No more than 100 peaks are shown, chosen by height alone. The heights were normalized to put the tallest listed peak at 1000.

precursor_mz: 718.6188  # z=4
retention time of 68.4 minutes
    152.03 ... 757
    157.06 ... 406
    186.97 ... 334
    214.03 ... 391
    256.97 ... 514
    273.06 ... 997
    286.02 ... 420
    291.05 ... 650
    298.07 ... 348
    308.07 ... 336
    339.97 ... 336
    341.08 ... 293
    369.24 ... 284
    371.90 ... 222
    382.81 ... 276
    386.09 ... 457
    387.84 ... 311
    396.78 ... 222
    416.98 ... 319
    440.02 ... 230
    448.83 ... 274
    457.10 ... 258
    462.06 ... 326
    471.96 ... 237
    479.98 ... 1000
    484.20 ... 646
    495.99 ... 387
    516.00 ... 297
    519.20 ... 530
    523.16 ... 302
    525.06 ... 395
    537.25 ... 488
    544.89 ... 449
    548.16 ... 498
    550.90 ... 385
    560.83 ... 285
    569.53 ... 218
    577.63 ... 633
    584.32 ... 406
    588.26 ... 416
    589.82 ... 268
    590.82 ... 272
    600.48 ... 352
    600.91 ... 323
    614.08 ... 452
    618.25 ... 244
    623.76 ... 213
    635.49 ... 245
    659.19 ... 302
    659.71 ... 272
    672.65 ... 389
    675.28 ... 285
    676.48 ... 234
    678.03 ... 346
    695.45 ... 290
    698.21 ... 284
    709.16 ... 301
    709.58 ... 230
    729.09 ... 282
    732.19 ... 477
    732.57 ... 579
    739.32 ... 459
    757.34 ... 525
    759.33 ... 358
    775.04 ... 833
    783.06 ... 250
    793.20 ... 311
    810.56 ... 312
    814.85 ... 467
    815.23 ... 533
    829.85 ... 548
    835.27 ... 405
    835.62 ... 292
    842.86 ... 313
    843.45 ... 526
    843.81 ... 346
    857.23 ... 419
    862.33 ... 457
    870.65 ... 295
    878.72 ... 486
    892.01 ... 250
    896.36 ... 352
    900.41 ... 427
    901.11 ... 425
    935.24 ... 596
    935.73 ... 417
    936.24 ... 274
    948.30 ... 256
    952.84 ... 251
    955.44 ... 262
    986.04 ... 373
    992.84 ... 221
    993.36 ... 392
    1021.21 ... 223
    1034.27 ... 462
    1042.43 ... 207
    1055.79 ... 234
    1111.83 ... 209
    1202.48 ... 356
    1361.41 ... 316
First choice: SNAIM(ox)AGQVNANPAVTDKDGKPRPFTR
Estimated confidence: 99%
Next best: n/a
Theoretical neutral mass: 2870.4457 Da
Mass error: +0.1 ppm
Intensity explained: 12%
Bond coverage: 9 of 26
Protein's organism: Cupriavidus necator
Observed mass: 2870.446 Da
Fragment annotation: b3 (273.06) | y15++ (843.45) | b4 (386.09) | y16++ or b18++ (900.41) | y17++ (935.73) | b20++ (986.04) | y13++ (759.33) | b4-NH3 (369.24) | y12++ (709.58) | y18++ (992.84) | y19++ (1042.43)

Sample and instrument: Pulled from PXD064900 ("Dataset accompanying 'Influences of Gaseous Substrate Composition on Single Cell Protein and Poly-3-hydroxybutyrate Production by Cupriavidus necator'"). Sample organism: Cupriavidus necator H16. Experimental condition: strain: H16 (ATCC 17699); material: cell pellet; medium: defined minimal medium DSM 55 modified. Digest: trypsin. Measurements were performed with Orbitrap Fusion Lumos as the instrument. Fragments were measured at unit resolution, so match them within 0.5 m/z.